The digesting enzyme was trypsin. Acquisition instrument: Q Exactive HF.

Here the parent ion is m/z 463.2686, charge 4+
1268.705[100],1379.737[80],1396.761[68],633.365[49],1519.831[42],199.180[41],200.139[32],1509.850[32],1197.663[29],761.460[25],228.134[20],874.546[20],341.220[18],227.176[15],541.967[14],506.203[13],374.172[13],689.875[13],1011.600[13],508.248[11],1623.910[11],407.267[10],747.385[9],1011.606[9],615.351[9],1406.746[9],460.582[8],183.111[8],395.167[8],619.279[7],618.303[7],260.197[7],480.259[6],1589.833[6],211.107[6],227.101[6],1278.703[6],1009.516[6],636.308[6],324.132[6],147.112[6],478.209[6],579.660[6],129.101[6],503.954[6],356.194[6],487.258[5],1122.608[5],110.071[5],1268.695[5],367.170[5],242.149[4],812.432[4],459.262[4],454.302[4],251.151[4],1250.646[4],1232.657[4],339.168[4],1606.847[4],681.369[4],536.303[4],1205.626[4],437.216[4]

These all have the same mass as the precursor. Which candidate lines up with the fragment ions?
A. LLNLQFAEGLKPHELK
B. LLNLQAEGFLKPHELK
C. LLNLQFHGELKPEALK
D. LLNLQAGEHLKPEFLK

D; LLNLQAGEHLKPEFLK.

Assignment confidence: 0.99
Annotated peaks: 147.11 = y_1 | 260.20 = y_2 | 407.27 = y_3 | 536.30 = y_4 | 633.37 = y_5 | 761.46 = y_6 | 874.55 = y_7 | 1011.60 = y_8 | 1197.66 = y_10 | 1268.71 = y_11 | 1396.76 = y_12 | 1509.85 = y_13 | 503.95 = y_13^3 | 1623.91 = y_14 | 541.97 = y_14^3 | 579.66 = y_15^3 | 227.18 = b_2 | 341.22 = b_3 | 454.30 = b_4 | 129.10 = y_1-H2O | 615.35 = y_5-H2O | 1379.74 = y_12-NH3 | 689.88 = y_12-H2O^2 | 1606.85 = y_14-NH3 | 480.26 = b_9-NH3^2 | 199.18 = a_2 | 200.14 = LN-CO internal | 227.10 = PE internal | 228.13 = LN internal | 242.15 = LQ internal | 251.15 = HL internal | 324.13 = GEH internal | 356.19 = NLQ internal | 374.17 = PEF internal | 395.17 = AGEH internal | 437.22 = GEHL internal | 487.26 = PEFL internal | 110.07 = H immonium